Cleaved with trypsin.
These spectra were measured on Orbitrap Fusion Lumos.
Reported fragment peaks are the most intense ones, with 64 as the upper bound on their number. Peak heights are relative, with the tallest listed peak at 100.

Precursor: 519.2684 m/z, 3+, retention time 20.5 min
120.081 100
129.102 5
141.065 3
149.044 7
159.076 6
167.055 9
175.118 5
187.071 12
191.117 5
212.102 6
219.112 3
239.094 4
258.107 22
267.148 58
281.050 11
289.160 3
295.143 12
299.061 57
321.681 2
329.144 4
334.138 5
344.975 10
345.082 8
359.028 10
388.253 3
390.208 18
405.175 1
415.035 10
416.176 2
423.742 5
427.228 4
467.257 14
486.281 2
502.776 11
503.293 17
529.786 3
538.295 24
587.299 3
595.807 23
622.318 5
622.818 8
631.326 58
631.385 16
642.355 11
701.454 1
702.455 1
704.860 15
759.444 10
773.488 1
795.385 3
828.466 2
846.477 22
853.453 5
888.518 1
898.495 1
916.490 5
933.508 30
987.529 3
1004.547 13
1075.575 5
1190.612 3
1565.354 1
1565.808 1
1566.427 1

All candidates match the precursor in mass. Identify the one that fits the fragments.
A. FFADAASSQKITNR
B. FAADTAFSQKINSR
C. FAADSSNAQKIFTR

Pick A, FFADAASSQKITNR.

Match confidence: 0.99
Marked peaks: 120.081 is Imm-F | 141.065 is int. AS-H2O | 159.076 is int. AS | 175.118 is y1 | 187.071 is int. AD | 191.117 is int. FA-CO | 219.112 is int. FA | 258.107 is int. ADA | 267.148 is a2 | 289.160 is y2 | 295.143 is b2 | 329.144 is int. ADAA | 334.138 is int. FAD | 390.208 is y3 | 405.175 is int. FADA | 423.742 is y7++ | 467.257 is y8++ | 502.776 is y9++ | 503.293 is y4 | 529.786 is y10-NH3++ | 538.295 is y10++ | 587.299 is y11-NH3++ | 595.807 is y11++ | 622.318 is y12-H2O++ | 622.818 is y12-NH3++ | 631.326 is y12++ | 631.385 is y5 | 704.860 is y13++ | 759.444 is y6 | 828.466 is y7-H2O | 846.477 is y7 | 916.490 is y8-NH3 | 933.508 is y8 | 1004.547 is y9 | 1075.575 is y10 | 1190.612 is y11